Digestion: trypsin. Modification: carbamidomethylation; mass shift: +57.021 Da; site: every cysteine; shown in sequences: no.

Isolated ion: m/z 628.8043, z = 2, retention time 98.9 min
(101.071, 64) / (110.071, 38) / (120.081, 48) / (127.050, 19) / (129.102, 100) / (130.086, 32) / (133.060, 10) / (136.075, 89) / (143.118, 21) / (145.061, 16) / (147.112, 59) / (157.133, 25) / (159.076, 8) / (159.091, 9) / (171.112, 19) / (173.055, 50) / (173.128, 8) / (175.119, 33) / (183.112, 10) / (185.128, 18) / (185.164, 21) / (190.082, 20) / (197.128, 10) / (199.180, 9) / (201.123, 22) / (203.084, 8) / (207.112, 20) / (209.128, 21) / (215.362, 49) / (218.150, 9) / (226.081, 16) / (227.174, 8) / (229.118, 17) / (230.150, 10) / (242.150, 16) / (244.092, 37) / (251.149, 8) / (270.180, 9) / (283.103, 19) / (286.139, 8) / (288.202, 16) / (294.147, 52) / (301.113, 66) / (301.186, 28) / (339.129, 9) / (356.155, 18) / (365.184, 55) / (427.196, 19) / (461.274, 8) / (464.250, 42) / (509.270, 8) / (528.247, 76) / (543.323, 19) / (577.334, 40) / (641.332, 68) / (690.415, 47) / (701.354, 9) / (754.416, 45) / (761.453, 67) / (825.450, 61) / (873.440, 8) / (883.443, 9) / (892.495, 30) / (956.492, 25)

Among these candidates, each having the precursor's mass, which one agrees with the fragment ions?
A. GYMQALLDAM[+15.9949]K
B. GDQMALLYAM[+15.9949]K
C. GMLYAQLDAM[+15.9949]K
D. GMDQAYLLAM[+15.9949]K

B

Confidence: 0.99
Peak annotations:
y(1) 147.112
y(2) 294.147
y(3) 365.184
y(4) 528.247
y(5) 641.332
y(6) 754.416
y(7) 825.450
y(8) 956.492
b(2) 173.055
b(3) 301.113
y(1)-H2O 129.102
y(1)-NH3 130.086
y(2)-CH4SO 230.150
y(3)-CH4SO 301.186
y(4)-CH4SO 464.250
y(5)-CH4SO 577.334
y(6)-CH4SO 690.415
y(7)-CH4SO 761.453
y(8)-CH4SO 892.495
b(3)-H2O 283.103
a(2) 145.061
internal ALLY 461.274
imm Q 101.071
imm Y 136.075